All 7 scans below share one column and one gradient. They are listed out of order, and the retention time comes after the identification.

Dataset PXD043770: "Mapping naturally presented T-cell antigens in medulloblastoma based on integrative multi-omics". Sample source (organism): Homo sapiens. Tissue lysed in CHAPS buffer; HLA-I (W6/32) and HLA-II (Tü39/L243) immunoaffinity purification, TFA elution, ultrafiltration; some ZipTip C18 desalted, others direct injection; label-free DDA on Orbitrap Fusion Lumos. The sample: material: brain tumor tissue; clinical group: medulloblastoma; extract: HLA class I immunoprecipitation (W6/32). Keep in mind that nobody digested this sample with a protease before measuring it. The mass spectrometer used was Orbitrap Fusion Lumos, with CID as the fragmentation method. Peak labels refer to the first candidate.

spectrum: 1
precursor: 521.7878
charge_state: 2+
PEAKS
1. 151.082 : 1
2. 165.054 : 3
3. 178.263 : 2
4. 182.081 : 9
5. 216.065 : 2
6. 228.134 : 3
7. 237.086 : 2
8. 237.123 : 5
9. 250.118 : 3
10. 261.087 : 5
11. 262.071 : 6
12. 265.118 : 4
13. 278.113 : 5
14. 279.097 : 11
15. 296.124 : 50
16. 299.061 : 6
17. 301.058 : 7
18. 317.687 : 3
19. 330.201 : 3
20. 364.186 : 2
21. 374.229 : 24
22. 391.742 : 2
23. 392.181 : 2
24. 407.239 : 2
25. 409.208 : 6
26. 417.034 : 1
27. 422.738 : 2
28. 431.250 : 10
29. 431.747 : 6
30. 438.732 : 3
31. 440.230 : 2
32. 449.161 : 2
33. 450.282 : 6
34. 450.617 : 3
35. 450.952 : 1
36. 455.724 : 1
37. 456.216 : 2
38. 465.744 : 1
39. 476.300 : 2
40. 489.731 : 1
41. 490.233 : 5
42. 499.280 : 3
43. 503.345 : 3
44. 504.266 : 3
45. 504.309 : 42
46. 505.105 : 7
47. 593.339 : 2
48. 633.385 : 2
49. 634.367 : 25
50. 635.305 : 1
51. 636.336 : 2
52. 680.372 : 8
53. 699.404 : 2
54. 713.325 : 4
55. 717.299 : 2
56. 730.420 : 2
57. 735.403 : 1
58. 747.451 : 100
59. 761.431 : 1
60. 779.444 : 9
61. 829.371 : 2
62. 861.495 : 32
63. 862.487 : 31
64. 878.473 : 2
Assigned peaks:
ion	m/z
y1 +Y	182.08
y2 +N	296.12
y3 +I	409.21
y5 +NL	636.34
y6 +V	735.40
b4	407.24
b6 +NL	634.37
b6++	317.69
b7 +I	747.45
b7++	374.23
b8 +N	861.50
b8++	431.25
y2-H2O	278.11
y2-NH3	279.10
y3-NH3	392.18
b7-NH3	730.42
b8-NH3++	422.74
NL internal	228.13
Candidate: HAVVNLINY 99%
Further peaks fit a co-eluting peptide: TYVSGTLRF [z=2] - b2 265.12, b3 364.19, y5 593.34, y6 680.37, y7 779.44, b8 878.47
RT: 58.4 min

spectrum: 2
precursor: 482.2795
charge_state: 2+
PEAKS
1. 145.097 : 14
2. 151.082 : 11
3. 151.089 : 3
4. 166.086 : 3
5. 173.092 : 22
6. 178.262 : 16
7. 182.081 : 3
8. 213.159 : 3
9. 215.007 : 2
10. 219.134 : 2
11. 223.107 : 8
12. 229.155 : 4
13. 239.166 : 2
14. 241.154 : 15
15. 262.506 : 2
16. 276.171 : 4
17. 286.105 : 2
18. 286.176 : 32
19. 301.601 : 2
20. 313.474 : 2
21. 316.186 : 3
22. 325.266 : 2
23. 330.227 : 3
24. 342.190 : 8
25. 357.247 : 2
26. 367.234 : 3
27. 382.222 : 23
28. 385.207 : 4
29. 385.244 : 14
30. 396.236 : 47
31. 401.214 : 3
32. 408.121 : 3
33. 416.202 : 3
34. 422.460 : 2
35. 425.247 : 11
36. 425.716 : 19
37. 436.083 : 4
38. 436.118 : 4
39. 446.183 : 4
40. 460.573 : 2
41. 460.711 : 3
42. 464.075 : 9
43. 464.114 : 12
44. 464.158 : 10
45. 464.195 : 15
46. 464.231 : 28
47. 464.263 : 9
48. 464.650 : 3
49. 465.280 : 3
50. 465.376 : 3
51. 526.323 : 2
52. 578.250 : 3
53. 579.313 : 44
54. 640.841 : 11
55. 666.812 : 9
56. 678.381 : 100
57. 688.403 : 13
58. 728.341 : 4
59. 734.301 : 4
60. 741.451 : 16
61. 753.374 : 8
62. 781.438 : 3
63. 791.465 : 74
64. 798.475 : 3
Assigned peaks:
ion	m/z
y1 +F	166.09
y2 +G	223.11
y5 +DKI	579.31
y6 +V	678.38
y7 +I	791.47
y7++	396.24
b2 +TA	173.09
b3 +I	286.18
b4 +V	385.24
b7 +DKI	741.45
b8 +G	798.48
b4-H2O	367.23
b8-NH3	781.44
a2	145.10
a4	357.25
IV internal	213.16
Candidate: TAIVDKIGF 99%
RT: 61.5 min

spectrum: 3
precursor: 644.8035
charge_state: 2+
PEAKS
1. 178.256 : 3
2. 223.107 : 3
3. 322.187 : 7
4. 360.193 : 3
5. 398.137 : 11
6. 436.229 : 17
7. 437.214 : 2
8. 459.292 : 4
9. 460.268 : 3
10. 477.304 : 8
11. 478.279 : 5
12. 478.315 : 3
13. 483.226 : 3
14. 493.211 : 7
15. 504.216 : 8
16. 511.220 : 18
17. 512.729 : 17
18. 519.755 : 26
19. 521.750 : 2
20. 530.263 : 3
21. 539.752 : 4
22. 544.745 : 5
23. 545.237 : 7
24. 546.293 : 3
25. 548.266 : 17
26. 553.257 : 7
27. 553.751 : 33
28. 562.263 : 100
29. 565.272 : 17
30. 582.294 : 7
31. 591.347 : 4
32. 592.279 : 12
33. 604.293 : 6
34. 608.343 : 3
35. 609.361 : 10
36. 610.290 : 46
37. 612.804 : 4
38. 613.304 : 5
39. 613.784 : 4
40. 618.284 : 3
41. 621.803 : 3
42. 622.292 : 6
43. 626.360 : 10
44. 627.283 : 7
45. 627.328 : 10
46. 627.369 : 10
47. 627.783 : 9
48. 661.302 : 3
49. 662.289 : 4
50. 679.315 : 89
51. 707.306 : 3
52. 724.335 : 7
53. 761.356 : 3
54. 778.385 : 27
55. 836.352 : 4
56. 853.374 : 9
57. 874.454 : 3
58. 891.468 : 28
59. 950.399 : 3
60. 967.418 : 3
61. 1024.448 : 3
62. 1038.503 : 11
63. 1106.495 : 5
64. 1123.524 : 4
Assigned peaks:
ion	m/z
y2 +RF	322.19
y3 +N	436.23
y4 +E	565.27
y5 +N	679.32
y6 +V	778.39
y7 +L	891.47
y8 +M[Oxidation]	1038.50
y8++	519.76
b3 +SYM[Oxidation]	398.14
b4 +L	511.22
b5 +V	610.29
b6 +N	724.34
b7 +E	853.37
b8 +N	967.42
b9 +R	1123.52
b9++	562.26
y5-H2O	661.30
y5-NH3	662.29
y6-NH3	761.36
b4-H2O	493.21
b5-CH4SO	546.29
b5-H2O	592.28
b6-NH3	707.31
b7-NH3	836.35
b8-NH3	950.40
b9-NH3	1106.50
b9-H2O++	553.26
b9-NH3++	553.75
a2	223.11
a4	483.23
a5	582.29
prec-CH4SO++	612.80
M[Oxidation]LV internal	360.19
prec-CH4SO++ M+1	613.30
Candidate: SYM[Oxidation]LVNENRF 99%
RT: 54.4 min

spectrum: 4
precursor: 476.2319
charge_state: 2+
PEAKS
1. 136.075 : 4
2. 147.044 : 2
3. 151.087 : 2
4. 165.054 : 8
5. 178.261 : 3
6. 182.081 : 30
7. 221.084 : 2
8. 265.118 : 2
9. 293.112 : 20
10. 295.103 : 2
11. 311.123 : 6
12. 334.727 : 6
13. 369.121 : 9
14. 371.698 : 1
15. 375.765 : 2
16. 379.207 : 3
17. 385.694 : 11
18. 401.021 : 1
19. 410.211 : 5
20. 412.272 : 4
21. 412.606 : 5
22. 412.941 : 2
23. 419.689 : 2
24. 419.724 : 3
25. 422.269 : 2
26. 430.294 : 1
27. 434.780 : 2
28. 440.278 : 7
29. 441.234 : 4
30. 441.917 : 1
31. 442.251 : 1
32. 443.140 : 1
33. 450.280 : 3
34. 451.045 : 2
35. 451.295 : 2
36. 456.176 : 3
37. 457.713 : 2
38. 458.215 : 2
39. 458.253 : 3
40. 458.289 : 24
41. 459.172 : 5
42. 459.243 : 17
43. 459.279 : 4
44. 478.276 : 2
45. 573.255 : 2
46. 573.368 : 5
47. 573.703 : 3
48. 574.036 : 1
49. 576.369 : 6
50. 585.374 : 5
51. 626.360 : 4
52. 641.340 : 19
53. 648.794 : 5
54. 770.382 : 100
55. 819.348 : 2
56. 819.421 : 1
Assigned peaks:
ion	m/z
y1 +Y	182.08
y2 +E	311.12
y4 +VY	573.26
b4	379.21
b5 +V	478.28
b6 +Y	641.34
b7 +E	770.38
b7++	385.69
y2-H2O	293.11
y3-H2O	456.18
a5	450.28
imm. Y	136.08
Candidate: HAGLVYEY 98%
RT: 48.5 min

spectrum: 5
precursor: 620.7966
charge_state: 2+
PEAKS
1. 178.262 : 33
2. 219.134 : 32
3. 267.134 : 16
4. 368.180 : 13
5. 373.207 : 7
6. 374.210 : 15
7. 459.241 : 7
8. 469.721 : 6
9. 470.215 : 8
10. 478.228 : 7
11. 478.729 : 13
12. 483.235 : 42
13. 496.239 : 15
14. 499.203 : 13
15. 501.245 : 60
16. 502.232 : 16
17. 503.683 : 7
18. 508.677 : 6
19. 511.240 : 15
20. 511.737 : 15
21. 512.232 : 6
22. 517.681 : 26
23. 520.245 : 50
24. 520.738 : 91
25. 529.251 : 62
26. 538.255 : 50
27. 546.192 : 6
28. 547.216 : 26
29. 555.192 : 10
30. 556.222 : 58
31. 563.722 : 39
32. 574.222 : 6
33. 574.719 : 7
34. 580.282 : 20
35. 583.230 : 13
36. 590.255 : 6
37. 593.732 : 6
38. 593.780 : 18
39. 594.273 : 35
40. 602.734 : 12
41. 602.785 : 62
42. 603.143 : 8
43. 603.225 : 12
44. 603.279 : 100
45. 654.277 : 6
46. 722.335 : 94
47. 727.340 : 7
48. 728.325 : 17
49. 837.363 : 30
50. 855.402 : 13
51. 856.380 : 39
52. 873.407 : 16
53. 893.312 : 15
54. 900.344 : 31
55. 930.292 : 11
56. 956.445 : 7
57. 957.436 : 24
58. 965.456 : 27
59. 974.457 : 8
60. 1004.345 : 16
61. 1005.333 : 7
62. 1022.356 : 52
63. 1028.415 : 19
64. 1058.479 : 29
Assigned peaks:
ion	m/z
y2 +TF	267.13
y3 +T	368.18
y4 +Q	496.24
y6 +PE	722.34
y7 +D	837.36
y8 +K	965.46
y8++	483.24
b7	873.41
b8 +T	974.46
b9++ +T	538.26
y4-H2O	478.23
b4-H2O	501.25
b4-NH3	502.23
b6-H2O	727.34
b6-NH3	728.33
b7-H2O	855.40
b7-NH3	856.38
b8-H2O	956.45
b8-NH3	957.44
b8-H2O++	478.73
b9-NH3	1058.48
b9-H2O++	529.25
Candidate: QFKDPEQTTF 99%
RT: 48.0 min

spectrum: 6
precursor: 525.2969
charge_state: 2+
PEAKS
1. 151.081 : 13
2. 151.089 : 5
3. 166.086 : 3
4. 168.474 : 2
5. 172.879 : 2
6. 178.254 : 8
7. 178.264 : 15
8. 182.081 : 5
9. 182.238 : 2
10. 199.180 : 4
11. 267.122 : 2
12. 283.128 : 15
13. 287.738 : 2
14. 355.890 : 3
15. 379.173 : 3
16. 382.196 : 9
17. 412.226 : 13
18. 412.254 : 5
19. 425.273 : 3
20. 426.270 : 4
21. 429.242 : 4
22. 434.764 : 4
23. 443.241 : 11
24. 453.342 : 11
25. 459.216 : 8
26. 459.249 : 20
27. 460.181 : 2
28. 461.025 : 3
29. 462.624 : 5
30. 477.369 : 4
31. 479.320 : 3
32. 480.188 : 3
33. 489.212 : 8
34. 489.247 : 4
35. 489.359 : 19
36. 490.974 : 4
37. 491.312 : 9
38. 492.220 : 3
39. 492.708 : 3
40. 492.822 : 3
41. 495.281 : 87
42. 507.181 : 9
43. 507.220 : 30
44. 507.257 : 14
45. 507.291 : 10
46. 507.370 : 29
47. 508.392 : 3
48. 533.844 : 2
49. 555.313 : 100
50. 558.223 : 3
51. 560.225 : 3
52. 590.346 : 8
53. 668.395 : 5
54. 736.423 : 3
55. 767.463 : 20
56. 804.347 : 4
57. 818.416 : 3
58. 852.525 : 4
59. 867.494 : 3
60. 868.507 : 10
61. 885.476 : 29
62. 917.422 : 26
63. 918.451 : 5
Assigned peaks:
ion	m/z
y1 +Y	182.08
y2 +T	283.13
y3 +V	382.20
y4 +L	495.28
y7 +AGL	736.42
b6	555.31
b7 +L	668.40
b8 +V	767.46
b9 +T	868.51
Candidate: EALAGLLVTY 99%
RT: 85.3 min

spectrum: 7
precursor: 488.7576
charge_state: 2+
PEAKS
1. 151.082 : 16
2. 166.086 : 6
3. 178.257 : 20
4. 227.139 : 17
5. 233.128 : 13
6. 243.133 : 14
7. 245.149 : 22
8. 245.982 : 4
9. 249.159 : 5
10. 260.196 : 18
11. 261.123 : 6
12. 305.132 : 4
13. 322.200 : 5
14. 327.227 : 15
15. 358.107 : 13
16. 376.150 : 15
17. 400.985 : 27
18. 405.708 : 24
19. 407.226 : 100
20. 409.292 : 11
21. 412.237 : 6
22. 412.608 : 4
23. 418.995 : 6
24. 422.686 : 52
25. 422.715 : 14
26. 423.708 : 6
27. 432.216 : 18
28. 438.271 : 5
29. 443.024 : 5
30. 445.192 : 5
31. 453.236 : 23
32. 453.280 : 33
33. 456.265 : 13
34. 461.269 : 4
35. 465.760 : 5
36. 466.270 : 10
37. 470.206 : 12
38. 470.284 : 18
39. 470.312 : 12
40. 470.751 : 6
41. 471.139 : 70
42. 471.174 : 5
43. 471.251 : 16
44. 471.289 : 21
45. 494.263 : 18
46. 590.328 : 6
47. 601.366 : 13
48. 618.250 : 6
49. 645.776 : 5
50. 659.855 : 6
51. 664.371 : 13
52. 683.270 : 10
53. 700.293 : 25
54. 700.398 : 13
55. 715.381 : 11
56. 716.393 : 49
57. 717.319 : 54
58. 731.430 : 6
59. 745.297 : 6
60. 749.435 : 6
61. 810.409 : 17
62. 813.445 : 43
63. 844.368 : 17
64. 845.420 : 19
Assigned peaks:
ion	m/z
y2 +KL	260.20
y5 +NQV	601.37
y6 +D	716.39
y7 +P	813.45
y7++	407.23
b2 +YP	261.12
b3 +D	376.15
b5 +NQ	618.25
b6 +V	717.32
b7 +K	845.42
b6-NH3	700.29
a2	233.13
Candidate: YPDNQVKL 99%
RT: 43.7 min